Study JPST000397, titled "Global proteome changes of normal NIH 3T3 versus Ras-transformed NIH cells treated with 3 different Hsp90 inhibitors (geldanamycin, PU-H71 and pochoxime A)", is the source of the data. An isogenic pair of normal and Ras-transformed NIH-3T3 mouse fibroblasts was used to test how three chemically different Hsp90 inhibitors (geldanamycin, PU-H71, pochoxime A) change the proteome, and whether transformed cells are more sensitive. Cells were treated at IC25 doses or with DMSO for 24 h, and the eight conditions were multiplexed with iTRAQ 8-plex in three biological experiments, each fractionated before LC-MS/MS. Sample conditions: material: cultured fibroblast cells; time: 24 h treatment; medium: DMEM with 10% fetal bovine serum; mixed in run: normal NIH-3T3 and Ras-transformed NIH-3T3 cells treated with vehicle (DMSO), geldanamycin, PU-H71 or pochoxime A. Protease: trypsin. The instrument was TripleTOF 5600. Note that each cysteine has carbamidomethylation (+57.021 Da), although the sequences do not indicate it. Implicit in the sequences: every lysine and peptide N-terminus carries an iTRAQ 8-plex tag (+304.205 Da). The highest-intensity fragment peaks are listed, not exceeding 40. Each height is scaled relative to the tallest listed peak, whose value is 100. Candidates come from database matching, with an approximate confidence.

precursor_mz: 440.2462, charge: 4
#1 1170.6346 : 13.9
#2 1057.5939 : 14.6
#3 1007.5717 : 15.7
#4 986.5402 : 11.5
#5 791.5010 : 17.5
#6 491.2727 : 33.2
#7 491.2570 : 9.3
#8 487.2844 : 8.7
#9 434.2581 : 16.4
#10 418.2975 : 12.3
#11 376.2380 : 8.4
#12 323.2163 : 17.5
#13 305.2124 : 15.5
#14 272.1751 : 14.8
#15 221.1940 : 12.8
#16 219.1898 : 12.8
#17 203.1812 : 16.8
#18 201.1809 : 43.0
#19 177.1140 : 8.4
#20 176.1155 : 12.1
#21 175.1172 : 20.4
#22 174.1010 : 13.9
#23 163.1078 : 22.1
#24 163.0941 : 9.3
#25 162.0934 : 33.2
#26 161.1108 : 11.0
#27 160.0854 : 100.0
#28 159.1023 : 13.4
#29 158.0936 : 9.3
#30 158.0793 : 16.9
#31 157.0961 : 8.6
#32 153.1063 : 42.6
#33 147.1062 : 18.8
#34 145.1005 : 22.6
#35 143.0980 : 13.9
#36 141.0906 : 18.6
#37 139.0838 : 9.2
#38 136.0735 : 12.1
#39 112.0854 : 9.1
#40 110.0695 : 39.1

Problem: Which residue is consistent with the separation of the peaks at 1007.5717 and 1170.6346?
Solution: They sit 163.0629 apart, and that matches tyrosine (Y) (residue mass 163.0633).

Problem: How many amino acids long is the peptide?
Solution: A total of 10 residues.

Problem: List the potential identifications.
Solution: EGPYSEPSKR [99%]

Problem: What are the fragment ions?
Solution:
- 491.2727: b(2)
- 175.1172: y(1)
- 791.5010: y(4)
- 434.2581: b(1)
- 1007.5717: y(6)
- 305.2124: intact tag
- 1170.6346: y(7)
- 136.0735: Imm-Y
- 158.0936: y(1)-NH3
- 112.0854: Imm-R-NH3